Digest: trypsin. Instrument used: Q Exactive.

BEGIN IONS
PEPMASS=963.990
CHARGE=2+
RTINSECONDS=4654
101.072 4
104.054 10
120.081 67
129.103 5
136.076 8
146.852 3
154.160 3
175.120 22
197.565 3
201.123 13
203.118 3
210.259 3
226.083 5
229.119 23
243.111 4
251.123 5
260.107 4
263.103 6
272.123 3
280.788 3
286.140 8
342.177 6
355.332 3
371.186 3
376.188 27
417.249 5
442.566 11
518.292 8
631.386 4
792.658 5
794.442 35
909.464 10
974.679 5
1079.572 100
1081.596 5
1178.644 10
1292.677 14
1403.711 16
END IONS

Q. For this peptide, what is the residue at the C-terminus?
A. Arginine (R)

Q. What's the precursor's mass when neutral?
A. From (m/z − 1.00728) × 2 we get 1925.965 Da.

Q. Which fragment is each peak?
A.
- Imm-Q, 101.072
- Imm-M, 104.054
- Imm-F, 120.081
- Imm-Y, 136.076
- y1, 175.120
- a2, 201.123
- b2, 229.119
- internal QN, 243.111
- internal MQ, 260.107
- internal DF, 263.103
- internal GLD, 286.140
- internal QNV, 342.177
- b3, 376.188
- y3, 417.249
- y4, 518.292
- y5, 631.386
- y6, 794.442
- y7, 909.464
- y9, 1079.572
- y10, 1178.644
- y11, 1292.677
- y12-NH3, 1403.711

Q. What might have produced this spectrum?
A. LDFMQNVGLDYLTLER
Probability correct: 0.99

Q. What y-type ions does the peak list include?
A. y1, y3, y4, y5, y6, y7, y9, y10 and y11.

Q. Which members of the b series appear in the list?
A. b2 and b3.

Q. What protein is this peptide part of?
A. UvrABC system protein A (uvrA, A0A0B7GW84, Treponema phagedenis), residues 482 to 497.